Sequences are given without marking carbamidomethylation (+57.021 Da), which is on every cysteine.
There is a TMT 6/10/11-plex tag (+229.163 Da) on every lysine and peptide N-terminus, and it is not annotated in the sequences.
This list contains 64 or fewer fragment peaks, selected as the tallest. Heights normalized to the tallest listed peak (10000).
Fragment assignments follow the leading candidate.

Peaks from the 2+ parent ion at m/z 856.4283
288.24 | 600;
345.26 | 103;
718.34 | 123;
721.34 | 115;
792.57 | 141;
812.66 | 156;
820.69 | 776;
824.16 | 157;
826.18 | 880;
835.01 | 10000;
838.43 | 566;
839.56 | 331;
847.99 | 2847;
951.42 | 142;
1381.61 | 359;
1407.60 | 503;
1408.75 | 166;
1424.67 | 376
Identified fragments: 288.24 = y_2 +LR | 345.26 = b_1 +D | 838.43 = b_5 | 1424.67 = b_10 | 1407.60 = b_10-NH3 | 839.56 = b_5 isotope | 1408.75 = b_10-NH3 isotope
Likeliest peptide: DNTYN(deam)RVSEDLR
Match probability: 60%
Other candidates: DN(deam)TYNRVSEDLR - 10%; anything else - 30%
The site of the modification is ambiguous.
Observed mass: 1710.842 Da

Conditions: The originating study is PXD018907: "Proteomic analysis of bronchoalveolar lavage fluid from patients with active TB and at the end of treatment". The sample under study is from Homo sapiens. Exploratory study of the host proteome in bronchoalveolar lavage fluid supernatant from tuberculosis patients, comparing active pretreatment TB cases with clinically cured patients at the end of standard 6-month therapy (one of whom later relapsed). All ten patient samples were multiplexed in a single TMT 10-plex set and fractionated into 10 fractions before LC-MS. The sample: material: bronchoalveolar lavage fluid supernatant; mixed groups: active TB pretreatment and end of treatment in one TMT set; extract: albumin and IgG depleted, C18 StageTip fractionated peptides; fraction: fraction 1. The protease used was trypsin. Instrument and fragmentation method: Orbitrap Fusion Lumos, CID. Fragment masses are of low resolution, good to about 0.5 m/z.